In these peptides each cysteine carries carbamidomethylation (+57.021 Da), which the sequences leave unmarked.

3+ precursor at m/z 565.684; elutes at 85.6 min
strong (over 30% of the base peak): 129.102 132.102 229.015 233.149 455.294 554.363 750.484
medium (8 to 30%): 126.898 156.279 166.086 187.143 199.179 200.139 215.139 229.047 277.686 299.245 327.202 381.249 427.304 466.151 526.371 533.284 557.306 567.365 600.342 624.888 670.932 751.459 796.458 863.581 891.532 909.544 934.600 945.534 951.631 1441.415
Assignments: 132.102 -> y1+, 233.149 -> y2+, 455.294 -> b4+, 554.363 -> b5+, 277.686 -> b5++, 750.484 -> b7+, 863.581 -> b8+, 934.600 -> b9+, 567.365 -> b11++, 624.888 -> b12++, 215.139 -> y2-H2O+, 427.304 -> a4+, 526.371 -> a5+, 200.139 -> internal AK, 327.202 -> internal VNI, 381.249 -> internal PVIA
What it could be:
1. KVNIVPVIAKADTLTL, very high, 99%
Cleavages seen: 9 of 15
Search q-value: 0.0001
Protein's organism: Homo sapiens
Residues whose order the peaks leave open: K1-I4, P6-V7, K10-A11, T13-L14

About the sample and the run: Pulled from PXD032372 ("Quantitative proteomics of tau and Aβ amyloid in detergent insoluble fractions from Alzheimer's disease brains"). The sample was sourced from Homo sapiens. Sample conditions: material: frontal cortex; clinical group: Alzheimer's disease. The proteins underwent Lys-N digestion. Instrument: Orbitrap Eclipse (fragmentation by HCD).